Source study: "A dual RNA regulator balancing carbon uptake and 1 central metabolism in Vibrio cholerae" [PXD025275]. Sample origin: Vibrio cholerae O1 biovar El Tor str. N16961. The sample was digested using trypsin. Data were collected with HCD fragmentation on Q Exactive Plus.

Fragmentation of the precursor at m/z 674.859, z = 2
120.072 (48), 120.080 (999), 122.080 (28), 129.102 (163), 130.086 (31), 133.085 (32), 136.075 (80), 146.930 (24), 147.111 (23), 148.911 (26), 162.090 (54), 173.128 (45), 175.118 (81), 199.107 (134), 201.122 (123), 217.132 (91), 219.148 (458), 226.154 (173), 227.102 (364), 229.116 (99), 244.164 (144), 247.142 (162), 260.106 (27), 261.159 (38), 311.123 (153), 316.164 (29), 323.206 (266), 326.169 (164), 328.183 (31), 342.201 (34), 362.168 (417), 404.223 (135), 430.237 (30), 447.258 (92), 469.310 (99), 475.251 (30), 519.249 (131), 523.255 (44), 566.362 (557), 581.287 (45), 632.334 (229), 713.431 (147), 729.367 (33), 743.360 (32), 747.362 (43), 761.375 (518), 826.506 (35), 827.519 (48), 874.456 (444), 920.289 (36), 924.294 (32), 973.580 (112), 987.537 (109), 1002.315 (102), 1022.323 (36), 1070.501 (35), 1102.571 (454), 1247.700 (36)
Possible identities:
  FVDLLEIDAASR (prob. 0.99)
Molecular formula: C60H97N15O20
Intensity explained: 56%
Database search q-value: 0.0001
Protein: DNA polymerase III subunit gamma/tau (dnaX, Q9KT51)
Observed mass: 1347.703 Da
Order not shown by the fragments: F1-V2, A9-S11
Identified fragments: {"175.12": "y1 +R", "404.22": "y4 +AAS", "519.25": "y5 +D", "632.33": "y6 +I", "761.38": "y7 +E", "874.46": "y8 +L", "987.54": "y9 +L", "1102.57": "y10 +D", "247.14": "b2 +FV", "362.17": "b3 +D", "475.25": "b4 +L", "743.36": "y7-H2O", "219.15": "a2", "447.26": "a4", "201.12": "int DL-CO", "229.12": "int DL", "328.18": "int VDL", "342.20": "int DLL", "120.08": "immonium F"}